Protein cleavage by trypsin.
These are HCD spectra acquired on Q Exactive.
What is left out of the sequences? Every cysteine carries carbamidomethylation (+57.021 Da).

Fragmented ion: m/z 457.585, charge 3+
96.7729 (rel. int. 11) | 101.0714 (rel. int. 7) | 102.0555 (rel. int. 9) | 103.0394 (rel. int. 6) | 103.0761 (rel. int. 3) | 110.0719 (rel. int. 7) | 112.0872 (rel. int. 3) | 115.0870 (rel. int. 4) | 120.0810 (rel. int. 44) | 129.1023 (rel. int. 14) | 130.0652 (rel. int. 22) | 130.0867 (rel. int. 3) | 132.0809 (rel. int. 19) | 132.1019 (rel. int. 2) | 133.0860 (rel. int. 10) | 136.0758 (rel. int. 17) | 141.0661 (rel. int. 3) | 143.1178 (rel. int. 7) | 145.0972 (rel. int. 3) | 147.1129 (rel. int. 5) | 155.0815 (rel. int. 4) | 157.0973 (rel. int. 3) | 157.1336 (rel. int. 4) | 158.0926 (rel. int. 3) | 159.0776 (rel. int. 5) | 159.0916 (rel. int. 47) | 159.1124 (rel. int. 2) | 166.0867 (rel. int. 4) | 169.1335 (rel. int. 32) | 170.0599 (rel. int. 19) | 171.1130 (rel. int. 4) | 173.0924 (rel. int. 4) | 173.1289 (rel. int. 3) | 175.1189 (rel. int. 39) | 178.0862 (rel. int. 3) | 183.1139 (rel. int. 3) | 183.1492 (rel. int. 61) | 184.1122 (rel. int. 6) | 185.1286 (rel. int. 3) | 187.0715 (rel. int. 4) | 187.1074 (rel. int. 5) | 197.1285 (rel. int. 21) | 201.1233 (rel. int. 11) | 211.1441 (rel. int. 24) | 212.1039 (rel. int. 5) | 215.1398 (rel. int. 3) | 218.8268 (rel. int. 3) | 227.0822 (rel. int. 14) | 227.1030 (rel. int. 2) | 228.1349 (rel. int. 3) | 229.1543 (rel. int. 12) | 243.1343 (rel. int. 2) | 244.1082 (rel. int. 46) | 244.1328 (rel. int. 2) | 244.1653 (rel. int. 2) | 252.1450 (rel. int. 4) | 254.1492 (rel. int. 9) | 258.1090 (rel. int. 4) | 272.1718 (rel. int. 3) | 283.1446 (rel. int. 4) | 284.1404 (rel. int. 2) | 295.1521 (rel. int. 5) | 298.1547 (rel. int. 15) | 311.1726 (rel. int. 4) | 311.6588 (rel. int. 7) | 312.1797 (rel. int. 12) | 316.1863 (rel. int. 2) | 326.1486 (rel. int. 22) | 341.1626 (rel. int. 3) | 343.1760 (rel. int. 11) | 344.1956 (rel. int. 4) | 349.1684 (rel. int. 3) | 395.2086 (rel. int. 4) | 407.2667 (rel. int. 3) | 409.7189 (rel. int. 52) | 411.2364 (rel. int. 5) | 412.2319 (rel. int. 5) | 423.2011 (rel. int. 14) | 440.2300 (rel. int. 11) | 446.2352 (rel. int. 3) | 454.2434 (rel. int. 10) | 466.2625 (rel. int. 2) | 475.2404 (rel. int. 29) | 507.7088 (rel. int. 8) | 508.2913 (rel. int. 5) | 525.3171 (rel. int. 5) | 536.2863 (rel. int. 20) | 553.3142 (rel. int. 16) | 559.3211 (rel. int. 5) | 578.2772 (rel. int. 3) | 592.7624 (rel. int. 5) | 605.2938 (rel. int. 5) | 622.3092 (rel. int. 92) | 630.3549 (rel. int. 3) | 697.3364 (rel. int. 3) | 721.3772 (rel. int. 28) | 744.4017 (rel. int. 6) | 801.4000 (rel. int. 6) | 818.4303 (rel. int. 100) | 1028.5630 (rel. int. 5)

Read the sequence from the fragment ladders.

The precursor at m/z 457.585, charge 3+, has a neutral mass of 1369.733 Da.

y series, C-terminal residue first, counted from water plus a proton (19.018):
y1 175.1189: +156.1011 = R
y2 312.1797: +137.0608 = H
y3 475.2404: +163.0607 = Y
y4 622.3092: +147.0688 = F
y5 721.3772: +99.0680 = V
y6 818.4303: +97.0531 = P
y8 1028.5630: +210.1327 = a mass that would fit L/I + P
Last y -> MH+ (whole peptide): 342.18 = a mass that would fit R + W

Series: b; read from: N-terminus; start: a proton (1.007):
b2 244.1082: +243.1009 = a mass that would fit D + Q, or E + N, or G + W
b3 343.1760: +99.0678 = V
b4 440.2300: +97.0540 = P
b5 553.3142: +113.0842 = L/I

These singly charged ions give only part of the sequence: [gap 243.1009]VPLPVFYHR. L = Leu or Ile.

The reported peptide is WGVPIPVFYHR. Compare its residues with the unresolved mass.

WG accounts for the 243.1009 gap (calc. 243.101).
Whole peptide: calculated 1369.730 Da, measured 1369.733.

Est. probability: 0.99
Peak identities:
818.4303 → y(6)
622.3092 → y(4)
183.1492 → PI-CO internal
409.7189 → y(6)++
159.0916 → imm(W)
244.1082 → b(2)
120.0810 → imm(F)
175.1189 → y(1)
169.1335 → VP-CO internal
475.2404 → y(3)
721.3772 → y(5)
211.1441 → PI internal
197.1285 → VP internal
136.0758 → imm(Y)
553.3142 → b(5)
129.1023 → GV-CO internal
312.1797 → y(2)
440.2300 → b(4)
343.1760 → b(3)
254.1492 → GVP internal
110.0719 → imm(H)
311.6588 → y(4)++
801.4000 → y(6)-NH3
525.3171 → a(5)
295.1521 → y(2)-NH3
412.2319 → a(4)
1028.5630 → y(8)
344.1956 → PVF internal
157.0973 → GV internal
112.0872 → imm(R-NH3)
158.0926 → y(1)-NH3
407.2667 → VPIP internal
466.2625 → y(7)++